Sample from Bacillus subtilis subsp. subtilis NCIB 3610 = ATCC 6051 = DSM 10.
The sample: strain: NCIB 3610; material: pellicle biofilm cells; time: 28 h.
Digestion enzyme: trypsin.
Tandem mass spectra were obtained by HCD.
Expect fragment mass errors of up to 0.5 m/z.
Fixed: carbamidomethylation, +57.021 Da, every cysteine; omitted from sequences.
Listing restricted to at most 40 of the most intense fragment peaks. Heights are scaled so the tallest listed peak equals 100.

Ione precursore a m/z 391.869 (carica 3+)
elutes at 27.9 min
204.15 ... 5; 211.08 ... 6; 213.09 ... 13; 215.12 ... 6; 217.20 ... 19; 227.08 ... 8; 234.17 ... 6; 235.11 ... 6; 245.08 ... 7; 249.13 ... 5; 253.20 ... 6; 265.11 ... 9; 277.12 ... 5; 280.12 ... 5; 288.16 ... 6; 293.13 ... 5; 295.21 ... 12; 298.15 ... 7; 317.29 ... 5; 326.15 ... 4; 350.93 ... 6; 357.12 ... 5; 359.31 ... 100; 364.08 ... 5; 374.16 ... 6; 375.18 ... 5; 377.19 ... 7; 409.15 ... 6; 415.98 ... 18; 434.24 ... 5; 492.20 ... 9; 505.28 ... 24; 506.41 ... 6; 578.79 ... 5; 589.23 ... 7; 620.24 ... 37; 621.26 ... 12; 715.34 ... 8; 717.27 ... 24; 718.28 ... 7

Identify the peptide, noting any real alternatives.
EDVLPDAMRK (99%)

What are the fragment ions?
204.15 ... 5 [?]; 211.08 ... 6 [?]; 213.09 ... 13 [?]; 215.12 ... 6 [?]; 217.20 ... 19 [?]; 227.08 ... 8 [b2-H2O]; 234.17 ... 6 [?]; 235.11 ... 6 [?]; 245.08 ... 7 [b2]; 249.13 ... 5 [?]; 253.20 ... 6 [?]; 265.11 ... 9 [?]; 277.12 ... 5 [?]; 280.12 ... 5 [?]; 288.16 ... 6 [?]; 293.13 ... 5 [?]; 295.21 ... 12 [?]; 298.15 ... 7 [?]; 317.29 ... 5 [?]; 326.15 ... 4 [?]; 350.93 ... 6 [?]; 357.12 ... 5 [?]; 359.31 ... 100 [y6++]; 364.08 ... 5 [?]; 374.16 ... 6 [?]; 375.18 ... 5 [?]; 377.19 ... 7 [?]; 409.15 ... 6 [?]; 415.98 ... 18 [y7++]; 434.24 ... 5 [y3]; 492.20 ... 9 [?]; 505.28 ... 24 [y4]; 506.41 ... 6 [y4 isotope]; 578.79 ... 5 [?]; 589.23 ... 7 [?]; 620.24 ... 37 [y5]; 621.26 ... 12 [y5 isotope]; 715.34 ... 8 [?]; 717.27 ... 24 [y6]; 718.28 ... 7 [y6 isotope]

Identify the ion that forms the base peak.
The ion y6++ accounts for m/z 359.31: the last 6 residues (PDAMRK), charge 2+.

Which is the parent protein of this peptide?
UPF0735 ACT domain-containing protein YszB (yszB, P21204), residues 11 to 20.

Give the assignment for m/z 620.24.
That's y5 at m/z 620.24, in other words the last 5 residues (DAMRK), charge 1+.

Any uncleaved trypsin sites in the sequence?
No cut occurred after R9, so the count is 1.